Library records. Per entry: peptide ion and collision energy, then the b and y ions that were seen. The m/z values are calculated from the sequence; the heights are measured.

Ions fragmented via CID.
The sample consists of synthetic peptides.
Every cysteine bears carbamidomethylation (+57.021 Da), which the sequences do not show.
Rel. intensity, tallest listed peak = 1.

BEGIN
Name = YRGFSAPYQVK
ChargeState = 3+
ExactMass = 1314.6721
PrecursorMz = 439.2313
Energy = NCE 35
147.113	0.01 y1
189.100	0.01 b3(2+)
246.181	0.01 y2
262.634	0.01 b4(2+)
269.155	0.01 y4(2+)
306.150	0.01 b5(2+)
317.682	1.00 y5(2+)
320.172	0.01 b2
341.669	0.41 b6(2+)
353.200	0.06 y6(2+)
374.240	0.01 y3
377.193	0.01 b3
390.195	0.04 b7(2+)
396.716	0.01 y7(2+)
470.250	0.01 y8(2+)
471.727	0.01 b8(2+)
498.761	0.01 y9(2+)
524.262	0.01 b4
535.756	0.01 b9(2+)
537.303	0.05 y4
576.812	0.01 y10(2+)
585.291	0.01 b10(2+)
611.294	0.03 b5
634.356	0.57 y5
682.331	0.37 b6
705.393	0.01 y6
779.383	0.01 b7
792.425	0.01 y7
1070.505	0.01 b9
END

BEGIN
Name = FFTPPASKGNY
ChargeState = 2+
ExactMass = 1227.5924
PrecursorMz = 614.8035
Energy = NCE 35
182.081	0.02 y1
295.144	0.28 b2
296.124	0.04 y2
320.158	0.01 y6(2+)
353.146	0.01 y3
368.685	0.07 y7(2+)
396.192	0.48 b3
417.211	0.45 y8(2+)
467.735	0.58 y9(2+)
481.241	0.02 y4
493.245	0.01 b4
524.267	0.21 b10(2+)
541.269	0.01 y10(2+)
568.273	0.03 y5
590.297	0.01 b5
639.310	0.02 y6
661.334	0.02 b6
736.362	0.22 y7
748.366	0.01 b7
833.415	1.00 y8
876.461	0.01 b8
933.483	0.13 b9
934.463	0.33 y9
1047.526	0.04 b10
1081.531	0.01 y10
END

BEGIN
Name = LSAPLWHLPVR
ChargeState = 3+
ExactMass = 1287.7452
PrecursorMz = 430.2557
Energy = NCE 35
175.119	0.01 y1
186.124	0.01 y3(2+)
201.123	0.12 b2
242.666	0.01 y4(2+)
272.160	0.01 b3
274.187	0.01 y2
311.195	0.01 y5(2+)
369.213	0.01 b4
371.240	0.04 y3
403.221	0.01 b7(2+)
404.235	0.01 y6(2+)
459.763	0.01 b8(2+)
460.777	0.02 y7(2+)
482.297	0.01 b5
484.324	0.02 y4
508.290	0.01 b9(2+)
509.303	0.29 y8(2+)
544.822	1.00 y9(2+)
557.824	0.01 b10(2+)
588.338	0.65 y10(2+)
621.383	0.01 y5
668.377	0.01 b6
805.436	0.01 b7
807.462	0.01 y6
1015.572	0.01 b9
1017.599	0.01 y8
END